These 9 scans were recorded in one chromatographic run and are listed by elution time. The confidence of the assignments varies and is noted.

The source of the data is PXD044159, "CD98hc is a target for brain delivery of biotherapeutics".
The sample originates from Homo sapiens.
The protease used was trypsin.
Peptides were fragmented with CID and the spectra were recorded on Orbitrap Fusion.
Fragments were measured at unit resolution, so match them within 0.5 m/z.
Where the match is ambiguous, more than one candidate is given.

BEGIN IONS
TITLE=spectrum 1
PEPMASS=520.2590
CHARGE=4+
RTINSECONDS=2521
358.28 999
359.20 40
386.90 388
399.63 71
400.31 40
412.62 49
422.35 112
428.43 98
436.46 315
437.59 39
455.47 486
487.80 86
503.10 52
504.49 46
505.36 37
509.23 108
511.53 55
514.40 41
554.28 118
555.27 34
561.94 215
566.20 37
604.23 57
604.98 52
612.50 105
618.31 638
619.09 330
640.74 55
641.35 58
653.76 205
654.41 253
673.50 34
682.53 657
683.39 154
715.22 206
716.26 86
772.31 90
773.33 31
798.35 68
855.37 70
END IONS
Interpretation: (tmt)-GPP(ox)GPM(ox)GPP(ox)GLAGPP(ox)GESGR
Confidence in the match: 15%
Runners-up: (tmt)-GPP(ox)GP(ox)MGPP(ox)GLAGPP(ox)GESGR 10%
Too few site-determining ions to place the modification firmly.
Ion assignments (best match): {"358.28": "y7^2", "682.53": "b13^2", "618.31": "y6 or b11^2", "386.90": "y8^2", "561.94": "b10^2", "715.22": "y7", "653.76": "b12^2", "554.28": "b4", "422.35": "y9^2", "612.50": "y13^2", "772.31": "y8", "716.26": "y7 13C", "855.37": "b7", "798.35": "b6", "640.74": "y14^2", "555.27": "b4 13C", "773.33": "y8 13C"}

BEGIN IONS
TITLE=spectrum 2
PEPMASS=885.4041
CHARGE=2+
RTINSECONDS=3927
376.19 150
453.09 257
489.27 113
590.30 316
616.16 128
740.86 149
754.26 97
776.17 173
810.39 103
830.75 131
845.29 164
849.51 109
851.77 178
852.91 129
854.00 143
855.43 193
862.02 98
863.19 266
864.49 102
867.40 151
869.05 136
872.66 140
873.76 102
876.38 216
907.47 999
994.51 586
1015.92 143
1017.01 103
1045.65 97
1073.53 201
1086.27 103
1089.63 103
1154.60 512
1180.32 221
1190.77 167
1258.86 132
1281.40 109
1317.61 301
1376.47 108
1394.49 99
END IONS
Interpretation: C(cam)EYYC(cam)SPGYTLK(tmt)
Confidence in the match: 99%
Runners-up: nothing close
PTMs: carbamidomethylation on C1, carbamidomethylation on C5 and a TMT 6/10/11-plex tag on K12 | Stretches of unproven order: C1-E2, G8-Y9
Ion assignments: {"907.47": "y6", "994.51": "y7", "1154.60": "y8", "590.30": "y3", "1317.61": "y9", "863.19": "b6", "453.09": "b3", "1180.32": "b9", "876.38": "p-H2O^2", "776.17": "b5", "845.29": "b6-H2O", "376.19": "y1", "740.86": "y10^2", "616.16": "b4", "489.27": "y2", "1281.40": "b10", "1376.47": "b11-H2O", "810.39": "y5", "1394.49": "b11"}

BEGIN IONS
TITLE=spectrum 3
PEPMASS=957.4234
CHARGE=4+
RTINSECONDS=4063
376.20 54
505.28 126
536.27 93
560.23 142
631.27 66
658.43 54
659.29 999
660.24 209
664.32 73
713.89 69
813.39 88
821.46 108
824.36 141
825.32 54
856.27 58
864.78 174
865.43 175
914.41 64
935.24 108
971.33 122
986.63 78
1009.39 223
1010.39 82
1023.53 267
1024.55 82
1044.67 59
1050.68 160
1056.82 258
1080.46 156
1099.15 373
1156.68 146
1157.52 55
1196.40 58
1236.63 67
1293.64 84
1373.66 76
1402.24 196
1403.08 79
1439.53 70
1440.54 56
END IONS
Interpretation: (tmt)-DSQVPGPIGC(cam)NC(cam)DPQGSVSSQC(cam)DAAGQC(cam)QC(cam)K(tmt) at M+1
Confidence in the match: 80%
Runners-up: (tmt)-DSQVPGPIGC(cam)N(deam)C(cam)DPQGSVSSQC(cam)DAAGQC(cam)QC(cam)K(tmt) 5%
Either deamidation, or the instrument picked a heavier isotope.
Ion assignments (best match): {"659.29": "b4", "1099.15": "y18^2", "1023.53": "b8", "1009.39": "y6", "660.24": "b4 13C", "1402.24": "y23^2", "864.78": "y13^2", "1050.68": "y17^2", "1080.46": "y7", "1156.68": "y19^2", "560.23": "b3", "824.36": "y4", "505.28": "y6^2", "821.46": "y12^2", "536.27": "y2", "813.39": "b6", "1293.64": "y21^2", "1024.55": "b8 13C", "1010.39": "y6 13C", "986.63": "y16^2", "664.32": "y3", "713.89": "y10^2", "1236.63": "y20^2", "631.27": "a4", "914.41": "y14^2", "376.20": "y1", "825.32": "y4 13C"}

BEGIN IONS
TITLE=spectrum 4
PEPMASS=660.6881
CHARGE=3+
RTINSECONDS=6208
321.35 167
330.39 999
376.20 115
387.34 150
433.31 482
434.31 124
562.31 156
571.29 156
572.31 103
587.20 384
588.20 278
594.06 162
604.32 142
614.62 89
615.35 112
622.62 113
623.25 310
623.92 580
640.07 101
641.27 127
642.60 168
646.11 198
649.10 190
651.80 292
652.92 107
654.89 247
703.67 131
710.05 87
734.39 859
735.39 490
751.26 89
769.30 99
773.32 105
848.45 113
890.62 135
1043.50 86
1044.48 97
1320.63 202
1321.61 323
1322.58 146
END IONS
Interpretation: (tmt)-ELVYPPDYNPEGK(tmt) at M+1
Confidence in the match: 80%
Runners-up: nothing close
Ion assignments: {"330.39": "y4^2", "734.39": "b4", "735.39": "b4 13C", "433.31": "y2", "623.25": "y9^2", "651.80": "b9-H2O^2", "1320.63": "b9", "571.29": "b3", "562.31": "y3", "387.34": "y5^2", "604.32": "b8^2", "641.27": "y4-H2O", "434.31": "y2 13C", "376.20": "y1", "773.32": "y5", "1043.50": "b7"}

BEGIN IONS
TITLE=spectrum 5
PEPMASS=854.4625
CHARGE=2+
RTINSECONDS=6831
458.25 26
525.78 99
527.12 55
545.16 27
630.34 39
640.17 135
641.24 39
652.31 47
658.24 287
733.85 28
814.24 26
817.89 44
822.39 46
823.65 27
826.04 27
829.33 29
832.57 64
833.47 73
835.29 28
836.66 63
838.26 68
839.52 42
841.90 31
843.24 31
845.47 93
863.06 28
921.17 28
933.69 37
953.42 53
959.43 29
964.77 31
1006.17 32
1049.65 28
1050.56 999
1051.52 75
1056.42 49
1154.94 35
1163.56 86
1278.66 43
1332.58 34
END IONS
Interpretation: EASQELPPGFLYK(tmt)
Confidence in the match: 85%
Runners-up: nothing close
PTMs: a TMT 6/10/11-plex tag on K13 | Stretches of unproven order: E1-E5, P8-F10, L11-Y12
Ion assignments: {"1050.56": "y7", "658.24": "b6", "640.17": "b6-H2O", "525.78": "y7^2", "845.47": "p-H2O^2", "1163.56": "y8", "1051.52": "y7 13C", "527.12": "b5-H2O", "953.42": "y6", "1056.42": "b10", "652.31": "y3", "630.34": "a6", "1332.58": "b12", "835.29": "b8-NH3", "545.16": "b5"}

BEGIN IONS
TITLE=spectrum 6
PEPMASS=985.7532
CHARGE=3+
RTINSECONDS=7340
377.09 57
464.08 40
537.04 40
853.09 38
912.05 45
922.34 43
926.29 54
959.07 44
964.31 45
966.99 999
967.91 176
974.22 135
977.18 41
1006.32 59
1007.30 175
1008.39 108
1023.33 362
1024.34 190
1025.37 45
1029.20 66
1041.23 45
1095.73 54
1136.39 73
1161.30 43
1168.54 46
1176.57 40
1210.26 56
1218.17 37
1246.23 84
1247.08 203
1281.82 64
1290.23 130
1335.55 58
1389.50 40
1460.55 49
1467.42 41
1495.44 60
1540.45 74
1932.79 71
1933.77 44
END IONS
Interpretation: (tmt)-GTSEDC(cam)QPC(cam)AC(cam)PLNIPSNNFSPTC(cam)
Confidence in the match: 90%
Runners-up: nothing close
PTMs: a TMT 6/10/11-plex tag on the N-terminus, carbamidomethylation on C6, carbamidomethylation on C9, carbamidomethylation on C11 and carbamidomethylation on C24 | Stretches of unproven order: G1-Q7, P8-A10, P12-N14, S17-F20, P22-T23
Ion assignments: {"966.99": "b15^2", "1023.33": "y9", "1024.34": "y9 13C", "1007.30": "b7", "1290.23": "b21^2", "1008.39": "b7 13C", "1246.23": "b20^2", "1136.39": "y10", "1932.79": "b15", "1495.44": "b11", "1335.55": "b10", "377.09": "y3", "926.29": "y8", "1460.55": "y13", "1933.77": "b15 13C", "1467.42": "a11", "464.08": "y4", "1389.50": "b23^2"}

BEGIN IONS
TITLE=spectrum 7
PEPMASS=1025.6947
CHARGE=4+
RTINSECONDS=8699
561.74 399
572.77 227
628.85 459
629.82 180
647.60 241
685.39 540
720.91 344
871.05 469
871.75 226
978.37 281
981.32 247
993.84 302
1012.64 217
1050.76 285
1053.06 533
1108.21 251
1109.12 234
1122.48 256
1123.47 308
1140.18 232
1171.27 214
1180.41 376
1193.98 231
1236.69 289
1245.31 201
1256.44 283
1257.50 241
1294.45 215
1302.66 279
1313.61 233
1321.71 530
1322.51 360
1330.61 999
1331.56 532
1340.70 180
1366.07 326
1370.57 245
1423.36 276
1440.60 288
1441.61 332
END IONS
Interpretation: (tmt)-C(cam)EC(cam)PFGYILAGNEC(cam)VDTDEC(cam)SVGNPC(cam)GNGTC(cam)K(tmt) at M+1
Confidence in the match: 40%
Runners-up: (tmt)-C(cam)EC(cam)PFGYILAGNEC(cam)VDTDEC(cam)SVGN(deam)PC(cam)GNGTC(cam)K(tmt) 10%; (tmt)-C(cam)EC(cam)PFGYILAGNEC(cam)VDTDEC(cam)SVGNPC(cam)GN(deam)GTC(cam)K(tmt) 5%
Ion assignments (best match): {"871.05": "b13^2", "561.74": "y8^2", "1180.41": "y19^2", "1236.69": "y9", "1440.60": "b10", "1050.76": "y17^2", "1256.44": "b8", "1122.48": "y8", "1257.50": "b8 13C"}

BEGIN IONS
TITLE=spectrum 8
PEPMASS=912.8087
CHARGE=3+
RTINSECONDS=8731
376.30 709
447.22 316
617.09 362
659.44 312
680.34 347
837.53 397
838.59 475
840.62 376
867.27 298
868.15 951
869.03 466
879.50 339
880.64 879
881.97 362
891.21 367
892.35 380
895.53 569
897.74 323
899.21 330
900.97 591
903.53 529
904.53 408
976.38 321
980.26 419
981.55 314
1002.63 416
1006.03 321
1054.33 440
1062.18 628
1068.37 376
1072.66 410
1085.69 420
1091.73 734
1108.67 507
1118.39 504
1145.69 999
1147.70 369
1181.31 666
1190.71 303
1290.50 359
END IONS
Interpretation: (tmt)-IVNDDQ(deam)SFYADVHVEDGLIK(tmt)
Confidence in the match: 25%
Runners-up: (tmt)-IVN(deam)DDQSFYADVHVEDGLIK(tmt) 25%; (tmt)-IVNDDQSFYADVHVEDGLIK(tmt) at M+1 15%
Ion assignments (best match): {"868.15": "y13^2 or b13^2", "376.30": "y1", "1181.31": "b19^2", "903.53": "y6", "1002.63": "y7", "1068.37": "b17^2", "976.38": "y15^2", "659.44": "y4"}

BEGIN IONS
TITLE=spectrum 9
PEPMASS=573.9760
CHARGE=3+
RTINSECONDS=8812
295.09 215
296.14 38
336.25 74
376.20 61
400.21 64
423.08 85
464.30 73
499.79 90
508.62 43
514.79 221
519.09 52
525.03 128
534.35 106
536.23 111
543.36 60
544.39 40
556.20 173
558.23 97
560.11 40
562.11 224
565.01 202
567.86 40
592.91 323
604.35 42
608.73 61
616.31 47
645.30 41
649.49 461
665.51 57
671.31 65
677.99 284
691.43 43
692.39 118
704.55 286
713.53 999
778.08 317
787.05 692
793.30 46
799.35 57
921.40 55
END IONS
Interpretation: (tmt)-AQELQQTGVLGAFE
Confidence in the match: 90%
Runners-up: nothing close
PTMs: a TMT 6/10/11-plex tag on the N-terminus | Stretches of unproven order: A1-E3
Ion assignments: {"713.53": "b12^2", "787.05": "b13^2", "649.49": "b10^2", "592.91": "b9^2", "778.08": "b13-H2O^2", "704.55": "b12-H2O^2", "677.99": "b11^2", "514.79": "b7^2", "295.09": "y2", "692.39": "y7", "536.23": "y5", "534.35": "b8-H2O^2", "558.23": "b3", "423.08": "y4", "671.31": "b4", "543.36": "b8^2", "799.35": "b5", "921.40": "y9", "793.30": "y8"}